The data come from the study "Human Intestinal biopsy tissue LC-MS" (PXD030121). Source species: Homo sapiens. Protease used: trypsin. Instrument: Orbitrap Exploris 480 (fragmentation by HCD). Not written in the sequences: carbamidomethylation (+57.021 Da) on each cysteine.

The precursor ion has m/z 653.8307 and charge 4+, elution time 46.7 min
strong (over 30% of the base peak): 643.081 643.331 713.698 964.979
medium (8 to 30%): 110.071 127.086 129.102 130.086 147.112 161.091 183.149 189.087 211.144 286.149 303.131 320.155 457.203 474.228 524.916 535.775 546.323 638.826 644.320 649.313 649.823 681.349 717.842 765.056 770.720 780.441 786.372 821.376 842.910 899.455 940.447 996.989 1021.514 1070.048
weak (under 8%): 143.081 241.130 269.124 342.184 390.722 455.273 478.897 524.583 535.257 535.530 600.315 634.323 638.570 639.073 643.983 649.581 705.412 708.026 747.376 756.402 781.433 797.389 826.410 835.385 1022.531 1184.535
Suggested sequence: TSNK(carb)PLMIIHHLDECPHSQALK 90%
Mass error: -2.4 ppm; Backbone bonds with an ion: 16 of 21; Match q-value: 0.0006; Species: Homo sapiens; Precursor neutral mass: 2611.294 Da
Peak annotations:
y1	147.112
y5	546.323
y7	780.441
y7++	390.722
y9++	535.257
y10	1184.535
y11++	649.313
y12++	717.842
y12+++	478.897
y13++	786.372
y13+++	524.583
y14++	842.910
y15++	899.455
y16++	964.979
y17++	1021.514
y17+++	681.349
y18++	1070.048
y18+++	713.698
y19+++	770.720
b2	189.087
b3	303.131
b4	474.228
b5++	286.149
b16+++	643.983
y1-H2O	129.102
y1-NH3	130.086
b4-NH3	457.203
b7-H2O	797.389
a2	161.091
p-NH3++++	649.581
PL-CO internal	183.149
PL internal	211.144
PLM internal	342.184
PLMIIH internal	705.412
Imm-H	110.071
y13+++ iso1	524.916
b16+++ iso1	644.320